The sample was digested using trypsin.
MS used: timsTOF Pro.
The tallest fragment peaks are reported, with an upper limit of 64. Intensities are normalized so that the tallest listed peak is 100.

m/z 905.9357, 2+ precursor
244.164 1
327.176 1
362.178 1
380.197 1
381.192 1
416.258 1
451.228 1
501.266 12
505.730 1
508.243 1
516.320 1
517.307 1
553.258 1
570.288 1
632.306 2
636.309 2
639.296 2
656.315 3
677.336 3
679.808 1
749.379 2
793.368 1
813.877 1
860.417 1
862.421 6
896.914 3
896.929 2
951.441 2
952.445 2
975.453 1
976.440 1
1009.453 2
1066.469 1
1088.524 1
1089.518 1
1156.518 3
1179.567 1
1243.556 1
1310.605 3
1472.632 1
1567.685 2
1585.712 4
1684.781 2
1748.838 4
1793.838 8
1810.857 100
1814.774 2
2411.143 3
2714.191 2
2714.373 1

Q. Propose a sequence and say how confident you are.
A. HLEAGQSIDDLMPEQK
Reliability: 99%

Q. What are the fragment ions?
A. 362.178 [b3-H2O], 380.197 [b3], 451.228 [b4], 501.266 [y4], 508.243 [b5], 632.306 [y5], 636.309 [b6], 860.417 [y7], 896.929 [prec-H2O++], 951.441 [b9], 952.445 [b9 iso1], 975.453 [y8], 1066.469 [b10], 1088.524 [y9], 1089.518 [y9 iso1], 1179.567 [b11], 1310.605 [b12], 1810.857 [prec]
Apparently also in the isolation window: GAVLDNSFM[+15.9949]GGAC[+57.0215]TLQR (2+, m/z 906.92): 416.258 [y3], 517.307 [y4], 570.288 [b6], 677.336 [y5], 862.421 [y8], 1009.453 [y9], 1156.518 [y10], 1243.556 [y11], 1472.632 [y13], 1585.712 [y14], 1684.781 [y15]